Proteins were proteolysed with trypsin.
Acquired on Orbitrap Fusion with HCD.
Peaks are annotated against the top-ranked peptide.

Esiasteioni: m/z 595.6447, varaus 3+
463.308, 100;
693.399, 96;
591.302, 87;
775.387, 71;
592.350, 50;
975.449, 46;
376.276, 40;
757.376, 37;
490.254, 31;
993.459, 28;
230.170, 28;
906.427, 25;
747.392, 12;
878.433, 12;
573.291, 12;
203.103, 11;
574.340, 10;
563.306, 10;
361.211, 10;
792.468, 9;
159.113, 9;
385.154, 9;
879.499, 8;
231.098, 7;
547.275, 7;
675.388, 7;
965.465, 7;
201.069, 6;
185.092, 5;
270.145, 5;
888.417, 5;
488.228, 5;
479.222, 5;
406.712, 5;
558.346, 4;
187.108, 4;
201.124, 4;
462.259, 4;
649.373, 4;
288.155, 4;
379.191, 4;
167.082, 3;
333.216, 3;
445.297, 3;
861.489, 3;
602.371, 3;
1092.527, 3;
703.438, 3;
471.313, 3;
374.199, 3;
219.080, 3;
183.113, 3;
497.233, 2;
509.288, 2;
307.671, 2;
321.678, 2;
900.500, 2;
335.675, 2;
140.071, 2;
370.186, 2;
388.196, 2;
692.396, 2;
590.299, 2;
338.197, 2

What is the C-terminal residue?
Lysine, written K.

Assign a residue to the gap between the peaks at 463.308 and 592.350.
It works out to 129.042, which fits glutamate (E) (residue mass 129.043).

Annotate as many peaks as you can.
376.276 (y1 +K[+229.1629]), 463.308 (y2 +S), 592.350 (y3 +E), 693.399 (y4 +T), 792.468 (y5 +V), 879.499 (y6 +S), 361.211 (b1 +[+229.1629]-M), 490.254 (b2 +E), 591.302 (b3 +T), 775.387 (b5 +PS), 906.427 (b6 +M), 993.459 (b7 +S), 1092.527 (b8 +V), 445.297 (y2-H2O), 574.340 (y3-H2O), 675.388 (y4-H2O), 338.197 (y4-H2O(2+)), 861.489 (y6-H2O), 573.291 (b3-H2O), 757.376 (b5-H2O), 888.417 (b6-H2O), 975.449 (b7-H2O), 333.216 (a1), 462.259 (a2), 563.306 (a3), 747.392 (a5), 878.433 (a6), 965.465 (a7), 159.113 (int SV-CO), 167.082 (int PS-H2O), 183.113 (int VT-H2O), 185.092 (int PS), 187.108 (int SV), 201.069 (int SM-H2O), 201.124 (int VT), 203.103 (int ET-CO), 219.080 (int SM), 231.098 (int ET), 270.145 (int SVT-H2O), 288.155 (int SVT), 230.170 (cleaved tag)

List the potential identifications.
[+229.1629]-METPSMSVTESK[+229.1629]
Confidence in the match: 99%
Competing matches: nothing close

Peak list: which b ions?
b1, b2, b3, b5, b6, b7 and b8.

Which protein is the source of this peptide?
Titin (sls, Q9I7U4), residues 7927 to 7938.